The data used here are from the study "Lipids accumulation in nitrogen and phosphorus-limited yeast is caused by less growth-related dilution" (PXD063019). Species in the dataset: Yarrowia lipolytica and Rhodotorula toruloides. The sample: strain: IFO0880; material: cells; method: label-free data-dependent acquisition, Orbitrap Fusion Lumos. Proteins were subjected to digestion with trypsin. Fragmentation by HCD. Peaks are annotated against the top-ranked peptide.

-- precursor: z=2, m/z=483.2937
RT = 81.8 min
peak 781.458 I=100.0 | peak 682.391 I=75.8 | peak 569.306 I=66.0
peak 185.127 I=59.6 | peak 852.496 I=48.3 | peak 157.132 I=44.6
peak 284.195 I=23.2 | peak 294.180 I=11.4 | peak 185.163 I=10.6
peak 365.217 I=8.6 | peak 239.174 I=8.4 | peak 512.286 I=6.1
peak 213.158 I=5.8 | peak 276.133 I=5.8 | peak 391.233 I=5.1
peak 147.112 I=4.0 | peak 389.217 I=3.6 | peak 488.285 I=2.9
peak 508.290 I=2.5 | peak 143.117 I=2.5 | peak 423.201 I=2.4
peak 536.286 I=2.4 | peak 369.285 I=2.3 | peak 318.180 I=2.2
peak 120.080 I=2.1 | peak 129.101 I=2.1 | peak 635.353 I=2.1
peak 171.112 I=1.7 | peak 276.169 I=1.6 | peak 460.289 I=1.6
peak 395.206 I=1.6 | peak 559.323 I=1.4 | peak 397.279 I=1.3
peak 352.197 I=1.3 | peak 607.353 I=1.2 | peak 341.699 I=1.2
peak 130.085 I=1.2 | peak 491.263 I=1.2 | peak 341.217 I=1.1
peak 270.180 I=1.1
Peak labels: y1 +K = 147.112 | y2 +F = 294.180 | y3 +A = 365.217 | y4 +F = 512.286 | y5 +G = 569.306 | y6 +L = 682.391 | y6 2+ = 341.699 | y7 +V = 781.458 | y7 2+ = 391.233 | y8 +A = 852.496 | b2 +LA = 185.127 | b3 +V = 284.195 | b4 +L = 397.279 | y1-H2O = 129.101 | y1-NH3 = 130.085 | y2-H2O = 276.169 | a2 = 157.132 | a4 = 369.285 | int AV-CO = 143.117 | int AV = 171.112 | int VL-CO = 185.163 | int VL = 213.158 | int VLG = 270.180 | int GFA = 276.133 | int LGF = 318.180 | int AVLG = 341.217 | int LGFA = 389.217 | int GFAF = 423.201 | F immonium = 120.080
Best hit: LAVLGFAFK, very high
Mods: none | Measured neutral mass: 964.573 Da | Order taken from the database: none